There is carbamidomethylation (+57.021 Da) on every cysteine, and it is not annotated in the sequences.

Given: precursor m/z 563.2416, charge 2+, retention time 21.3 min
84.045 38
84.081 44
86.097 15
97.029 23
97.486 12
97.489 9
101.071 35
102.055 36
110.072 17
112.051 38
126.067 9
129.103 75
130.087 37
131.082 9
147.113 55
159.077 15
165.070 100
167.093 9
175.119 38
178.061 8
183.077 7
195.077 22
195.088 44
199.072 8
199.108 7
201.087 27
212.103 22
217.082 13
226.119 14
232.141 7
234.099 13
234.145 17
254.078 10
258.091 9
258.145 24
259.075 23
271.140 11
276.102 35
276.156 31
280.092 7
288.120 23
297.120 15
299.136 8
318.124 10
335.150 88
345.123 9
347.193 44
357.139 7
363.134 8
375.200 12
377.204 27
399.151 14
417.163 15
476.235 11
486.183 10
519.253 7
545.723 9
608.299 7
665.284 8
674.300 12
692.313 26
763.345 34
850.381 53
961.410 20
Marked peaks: 84.045 imm. E-H2O | 84.081 imm. K-NH3 | 101.071 imm. Q | 102.055 imm. E | 129.103 y1-H2O | 130.087 y1-NH3 | 147.113 y1 | 212.103 b2-CH4SO | 258.091 b2-H2O | 258.145 y2-H2O | 259.075 b2-NH3 | 276.102 b2 | 276.156 y2 | 288.120 internal SAE | 299.136 b3-CH4SO | 345.123 b3-H2O | 347.193 y3 | 363.134 b3 | 417.163 internal AESE | 476.235 y4 | 674.300 y6-H2O | 692.313 y6 | 763.345 y7 | 850.381 y8 | 961.410 y9-NH3
Rank 1: M(ox)QSAESEAEK
How sure: almost certain, 99%
Other contenders: none close
Calculated monoisotopic mass: 1124.4656 Da
Cleavages seen: 7 of 9
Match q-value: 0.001
Order not fixed by the main ion series: M1-Q2, E5-S6

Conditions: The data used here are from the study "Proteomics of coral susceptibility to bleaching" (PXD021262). The study asks how coral proteomes relate to susceptibility to thermal bleaching. Colonies of Montipora capitata were split in half; one half was heated to 30°C to induce bleaching while the other stayed at ambient 25°C, and samples were taken before bleaching and at time points through recovery. Recorded for this sample: organism: Montipora capitata; material: coral tissue and skeletal matrix. Digestion enzyme: trypsin. Data were collected with HCD fragmentation on Q Exactive.